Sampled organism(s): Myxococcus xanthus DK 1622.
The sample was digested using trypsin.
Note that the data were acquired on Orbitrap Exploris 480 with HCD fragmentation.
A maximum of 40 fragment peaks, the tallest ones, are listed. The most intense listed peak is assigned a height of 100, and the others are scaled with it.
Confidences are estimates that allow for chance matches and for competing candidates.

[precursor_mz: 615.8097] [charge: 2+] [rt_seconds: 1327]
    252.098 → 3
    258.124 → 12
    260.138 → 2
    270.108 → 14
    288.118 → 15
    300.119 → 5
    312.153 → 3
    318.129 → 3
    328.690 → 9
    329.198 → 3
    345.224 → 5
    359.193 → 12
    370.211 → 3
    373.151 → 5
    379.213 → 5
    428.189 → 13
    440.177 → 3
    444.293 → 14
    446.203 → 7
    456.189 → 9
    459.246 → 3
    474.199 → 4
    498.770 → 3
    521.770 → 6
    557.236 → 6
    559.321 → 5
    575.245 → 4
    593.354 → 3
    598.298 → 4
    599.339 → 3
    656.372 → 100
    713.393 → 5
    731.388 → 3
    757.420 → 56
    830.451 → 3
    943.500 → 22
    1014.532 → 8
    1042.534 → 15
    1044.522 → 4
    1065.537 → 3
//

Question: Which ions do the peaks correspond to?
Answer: 258.124 is internal-AW; 270.108 is b3-H2O; 288.118 is b3; 312.153 is internal-PDV; 328.690 is y6²⁺; 345.224 is y3; 370.211 is y7-H2O²⁺; 379.213 is y7²⁺; 444.293 is y4; 446.203 is a4; 456.189 is b4-H2O; 474.199 is b4; 498.770 is y9-H2O²⁺; 557.236 is b5-H2O; 559.321 is y5; 575.245 is b5; 656.372 is y6; 757.420 is y7; 943.500 is y8; 1014.532 is y9

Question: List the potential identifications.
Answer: ESAWTPDVVAR, probability 0.99

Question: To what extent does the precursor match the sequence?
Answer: The error is +0.6 ppm relative to the theoretical m/z of 615.8093.

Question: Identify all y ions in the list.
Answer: y3, y4, y5, y6, y7, y8 and y9.